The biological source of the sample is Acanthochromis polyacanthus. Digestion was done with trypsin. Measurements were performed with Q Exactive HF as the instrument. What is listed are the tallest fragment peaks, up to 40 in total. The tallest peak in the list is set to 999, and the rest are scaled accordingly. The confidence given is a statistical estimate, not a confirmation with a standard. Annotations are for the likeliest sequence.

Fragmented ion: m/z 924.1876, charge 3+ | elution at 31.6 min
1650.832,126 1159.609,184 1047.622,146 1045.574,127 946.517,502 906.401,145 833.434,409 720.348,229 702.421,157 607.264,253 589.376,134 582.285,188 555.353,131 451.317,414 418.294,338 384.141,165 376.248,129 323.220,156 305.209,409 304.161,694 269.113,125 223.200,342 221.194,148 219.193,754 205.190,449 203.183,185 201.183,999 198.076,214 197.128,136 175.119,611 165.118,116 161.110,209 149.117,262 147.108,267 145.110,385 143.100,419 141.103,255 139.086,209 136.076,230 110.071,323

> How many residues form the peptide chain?
The peptide is 21 residues long.

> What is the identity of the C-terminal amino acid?
Arginine, i.e. R.

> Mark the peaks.
175.119 is y1, 304.161 is y2, 305.209 is whole tag, 589.376 is b7^2+, 607.264 is y5, 720.348 is y6, 833.434 is y7, 946.517 is y8, 1045.574 is y9, 1650.832 is y15

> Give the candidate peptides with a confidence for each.
[+304.2054]-K[+304.2054]AGAALGFGTENVILLSTDER, almost certain

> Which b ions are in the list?
b7.

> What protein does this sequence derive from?
Glutamate decarboxylase 1b (A0A3Q1FM29), residues 285 to 305 (not unique: other genes encoding it, 1).

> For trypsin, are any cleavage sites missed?
1; cleavage was missed after K1.